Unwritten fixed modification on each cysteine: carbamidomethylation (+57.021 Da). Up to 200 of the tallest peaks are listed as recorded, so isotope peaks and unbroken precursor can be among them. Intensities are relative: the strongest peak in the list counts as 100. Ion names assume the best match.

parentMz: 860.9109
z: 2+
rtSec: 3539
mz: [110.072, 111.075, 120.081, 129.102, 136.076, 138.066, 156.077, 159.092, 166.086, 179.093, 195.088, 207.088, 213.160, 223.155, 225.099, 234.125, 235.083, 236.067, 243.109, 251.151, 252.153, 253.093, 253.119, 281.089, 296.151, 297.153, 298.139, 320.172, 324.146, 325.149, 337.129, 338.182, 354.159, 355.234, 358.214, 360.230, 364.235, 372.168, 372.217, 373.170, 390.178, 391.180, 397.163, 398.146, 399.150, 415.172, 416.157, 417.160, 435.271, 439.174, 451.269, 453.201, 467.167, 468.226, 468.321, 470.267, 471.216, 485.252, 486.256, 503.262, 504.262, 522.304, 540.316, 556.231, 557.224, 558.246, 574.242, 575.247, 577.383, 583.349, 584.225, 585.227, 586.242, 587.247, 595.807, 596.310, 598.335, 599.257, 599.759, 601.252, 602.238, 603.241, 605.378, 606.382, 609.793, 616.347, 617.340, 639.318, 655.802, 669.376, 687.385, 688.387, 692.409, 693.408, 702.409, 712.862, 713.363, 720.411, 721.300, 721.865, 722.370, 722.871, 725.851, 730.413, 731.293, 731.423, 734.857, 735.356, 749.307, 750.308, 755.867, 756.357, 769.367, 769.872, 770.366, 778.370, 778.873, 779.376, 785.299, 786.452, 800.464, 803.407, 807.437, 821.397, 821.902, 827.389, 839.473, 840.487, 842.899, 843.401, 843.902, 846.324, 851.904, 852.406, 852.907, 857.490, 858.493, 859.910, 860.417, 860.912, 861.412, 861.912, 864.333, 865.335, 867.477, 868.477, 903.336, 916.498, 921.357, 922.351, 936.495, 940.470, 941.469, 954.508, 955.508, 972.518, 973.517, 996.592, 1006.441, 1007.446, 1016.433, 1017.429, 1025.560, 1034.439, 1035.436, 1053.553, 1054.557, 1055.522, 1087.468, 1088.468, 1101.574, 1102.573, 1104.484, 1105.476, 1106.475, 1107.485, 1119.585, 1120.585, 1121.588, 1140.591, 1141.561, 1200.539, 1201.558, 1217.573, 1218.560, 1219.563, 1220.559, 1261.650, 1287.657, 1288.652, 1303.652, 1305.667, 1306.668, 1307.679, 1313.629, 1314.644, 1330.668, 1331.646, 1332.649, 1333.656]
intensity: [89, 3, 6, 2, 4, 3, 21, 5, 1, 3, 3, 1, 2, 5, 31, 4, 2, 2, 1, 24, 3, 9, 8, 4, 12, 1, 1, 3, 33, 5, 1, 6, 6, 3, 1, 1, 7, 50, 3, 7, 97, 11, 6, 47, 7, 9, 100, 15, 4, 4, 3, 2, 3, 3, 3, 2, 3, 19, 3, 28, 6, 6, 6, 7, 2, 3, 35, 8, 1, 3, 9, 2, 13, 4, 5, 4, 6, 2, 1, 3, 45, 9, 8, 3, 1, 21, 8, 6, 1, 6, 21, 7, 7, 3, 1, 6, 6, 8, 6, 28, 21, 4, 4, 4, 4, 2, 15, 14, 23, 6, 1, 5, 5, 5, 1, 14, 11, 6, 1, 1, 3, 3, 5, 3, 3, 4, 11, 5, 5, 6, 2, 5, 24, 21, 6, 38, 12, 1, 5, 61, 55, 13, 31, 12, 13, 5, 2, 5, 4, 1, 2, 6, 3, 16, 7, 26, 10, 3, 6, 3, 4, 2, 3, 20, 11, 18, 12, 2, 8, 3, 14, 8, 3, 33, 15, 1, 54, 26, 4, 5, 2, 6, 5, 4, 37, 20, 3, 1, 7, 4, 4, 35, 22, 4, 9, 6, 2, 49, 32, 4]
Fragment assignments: 166.09 y1+ | 253.12 y2+ | 390.18 y3+ | 503.26 y4+ | 616.35 y5+ | 687.39 y6+ | 800.46 y7+ | 857.49 y8+ | 972.52 y9+ | 1119.59 y10+ | 1305.67 y11+ | 721.87 y12++ | 416.16 b3+ | 602.24 b4+ | 749.31 b5+ | 864.33 b6+ | 921.36 b7+ | 1034.44 b8+ | 1105.48 b9+ | 1218.56 b10+ | 1331.65 b11+ | 734.86 b12++ | 778.37 b13++ | 372.17 y3-H2O+ | 485.25 y4-H2O+ | 598.34 y5-H2O+ | 669.38 y6-H2O+ | 839.47 y8-H2O+ | 954.51 y9-H2O+ | 1101.57 y10-H2O+ | 1287.66 y11-H2O+ | 712.86 y12-H2O++ | 398.15 b3-H2O+ | 584.23 b4-H2O+ | 731.29 b5-H2O+ | 846.32 b6-H2O+ | 903.34 b7-H2O+ | 1016.43 b8-H2O+ | 1087.47 b9-H2O+ | 1313.63 b11-H2O+ | 725.85 b12-H2O++ | 769.37 b13-H2O++ | 574.24 a4+ | 1006.44 a8+ | 1303.65 a11+ | 851.90 prec-H2O++ | 860.91 prec++ | 207.09 internal HS-H2O | 223.16 internal LH-CO | 225.10 internal HS | 251.15 internal LH | 253.09 internal N(+0.98)H | 296.15 internal HW-CO | 320.17 internal LHS-H2O | 324.15 internal HW | 338.18 internal LHS | 355.23 internal GLAL | 364.24 internal LLH | 435.27 internal ALLH | 439.17 internal N(+0.98)HW | 451.27 internal LLHS | 471.22 internal HWF | 586.24 internal N(+0.98)HWF | 110.07 imm. H | 120.08 imm. F | 136.08 imm. Y | 159.09 imm. W | 111.08 imm. H isotope | 252.15 internal LH isotope | 297.15 internal HW-CO isotope | 325.15 internal HW isotope | 373.17 y3-H2O+ isotope | 391.18 y3+ isotope | 399.15 b3-H2O+ isotope | 417.16 b3+ isotope | 486.26 y4-H2O+ isotope | 504.26 y4+ isotope | 575.25 a4+ isotope | 585.23 b4-H2O+ isotope | 587.25 internal N(+0.98)HWF isotope | 603.24 b4+ isotope | 688.39 y6+ isotope | 713.36 y12-H2O++ isotope | 722.37 y12++ isotope | 722.87 y12++ 2nd isotope | 735.36 b12++ isotope | 750.31 b5+ isotope | 769.87 b13-H2O++ isotope | 778.87 b13++ isotope | 779.38 b13++ 2nd isotope | 852.41 prec-H2O++ isotope | 852.91 prec-H2O++ 2nd isotope | 858.49 y8+ isotope | 861.41 prec++ isotope | 861.91 prec++ 2nd isotope | 865.34 b6+ isotope | 955.51 y9-H2O+ isotope | 973.52 y9+ isotope | 1007.45 a8+ isotope | 1017.43 b8-H2O+ isotope | 1035.44 b8+ isotope | 1088.47 b9-H2O+ isotope | 1102.57 y10-H2O+ isotope | 1106.48 b9+ isotope | 1107.49 b9+ 2nd isotope | 1120.59 y10+ isotope | 1121.59 y10+ 2nd isotope | 1219.56 b10+ isotope | 1220.56 b10+ 2nd isotope | 1288.65 y11-H2O+ isotope | 1306.67 y11+ isotope | 1307.68 y11+ 2nd isotope | 1332.65 b11+ isotope | 1333.66 b11+ 2nd isotope
Top candidate: YN(+0.98)HWFDGLALLHSF
Certainty: very strong
Chemical formula: C84H109N19O21
Calculated monoisotopic mass: 1719.8045 Da
Intensity explained: 84%
Measured neutral mass: 1719.807 Da
Order not shown by the fragments: Y1-N2

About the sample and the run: Derived from Homo sapiens. The fragments were produced by HCD.